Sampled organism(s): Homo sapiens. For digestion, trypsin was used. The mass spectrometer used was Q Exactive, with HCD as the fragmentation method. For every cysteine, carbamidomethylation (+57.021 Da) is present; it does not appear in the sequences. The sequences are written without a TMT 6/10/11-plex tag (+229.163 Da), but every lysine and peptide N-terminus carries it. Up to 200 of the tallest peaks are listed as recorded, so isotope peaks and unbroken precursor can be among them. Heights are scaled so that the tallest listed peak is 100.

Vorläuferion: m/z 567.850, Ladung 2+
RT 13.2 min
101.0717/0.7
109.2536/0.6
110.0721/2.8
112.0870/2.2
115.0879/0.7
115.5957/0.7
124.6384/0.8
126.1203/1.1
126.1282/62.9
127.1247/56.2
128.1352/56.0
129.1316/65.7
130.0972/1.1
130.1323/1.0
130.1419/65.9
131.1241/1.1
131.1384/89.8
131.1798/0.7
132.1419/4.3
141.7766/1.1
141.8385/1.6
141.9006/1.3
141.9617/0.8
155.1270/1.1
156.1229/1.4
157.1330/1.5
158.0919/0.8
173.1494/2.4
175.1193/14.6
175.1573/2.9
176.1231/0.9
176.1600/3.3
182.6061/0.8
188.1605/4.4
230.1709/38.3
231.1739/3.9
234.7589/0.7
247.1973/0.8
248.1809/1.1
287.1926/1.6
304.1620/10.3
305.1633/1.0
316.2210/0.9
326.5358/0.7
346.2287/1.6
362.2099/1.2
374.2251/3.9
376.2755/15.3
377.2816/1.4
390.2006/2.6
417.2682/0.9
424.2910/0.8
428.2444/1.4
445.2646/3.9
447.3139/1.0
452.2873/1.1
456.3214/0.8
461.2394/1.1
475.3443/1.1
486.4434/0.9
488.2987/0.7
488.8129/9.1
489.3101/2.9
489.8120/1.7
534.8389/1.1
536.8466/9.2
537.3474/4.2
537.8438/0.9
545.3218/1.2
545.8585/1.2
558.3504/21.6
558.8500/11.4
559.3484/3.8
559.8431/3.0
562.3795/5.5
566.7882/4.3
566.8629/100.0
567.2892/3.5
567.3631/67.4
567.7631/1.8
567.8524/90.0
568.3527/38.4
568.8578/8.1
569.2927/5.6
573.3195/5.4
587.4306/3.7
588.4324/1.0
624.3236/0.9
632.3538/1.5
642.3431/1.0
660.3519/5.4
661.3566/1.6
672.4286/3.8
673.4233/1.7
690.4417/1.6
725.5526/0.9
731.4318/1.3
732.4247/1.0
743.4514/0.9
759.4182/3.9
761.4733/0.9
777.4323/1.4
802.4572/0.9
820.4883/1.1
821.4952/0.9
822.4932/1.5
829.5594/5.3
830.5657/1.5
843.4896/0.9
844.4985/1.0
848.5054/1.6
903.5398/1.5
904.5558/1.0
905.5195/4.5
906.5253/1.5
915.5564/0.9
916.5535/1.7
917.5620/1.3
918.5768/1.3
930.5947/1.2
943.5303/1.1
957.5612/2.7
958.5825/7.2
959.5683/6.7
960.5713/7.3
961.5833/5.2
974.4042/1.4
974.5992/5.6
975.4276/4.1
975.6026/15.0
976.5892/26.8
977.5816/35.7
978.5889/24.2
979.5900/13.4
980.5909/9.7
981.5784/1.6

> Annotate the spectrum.
parent^2+ 567.8524, reporter 131.1384, reporter 130.1419, reporter 129.1316, reporter 126.1282, reporter 127.1247, reporter 128.1352, parent^2+ 13C 568.3527, cleaved tag 230.1709, y1 376.2755, parent^2+ 13C2 568.8578, y3 562.3795, b5 660.3519, b4 573.3195, reporter 13C 132.1419, b2 374.2251, b3 445.2646, b6 759.4182, cleaved tag 13C 231.1739, y4-18 672.4286, a2 346.2287, b1 287.1926, y4 690.4417, y6 848.5054, b5 13C 661.3566, a5 632.3538, y1 13C 377.2816, a4 545.3218, y2 475.3443, reporter 126.1203, reporter 130.1323, b5-18 642.3431, a3 417.2682, y5 761.4733, imm(Q) 101.0717

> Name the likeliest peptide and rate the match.
GSAQSVK
Match confidence: almost certain, 99%

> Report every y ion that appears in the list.
y1, y2, y3, y4, y5 and y6.

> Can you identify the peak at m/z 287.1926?
mz=287.1926; ion=b1; description=the first residue (G), charge 1+

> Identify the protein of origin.
Protein mono-ADP-ribosyltransferase PARP14 (PARP14, Q460N5), residues 1358 to 1364.

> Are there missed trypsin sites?
Count: 0.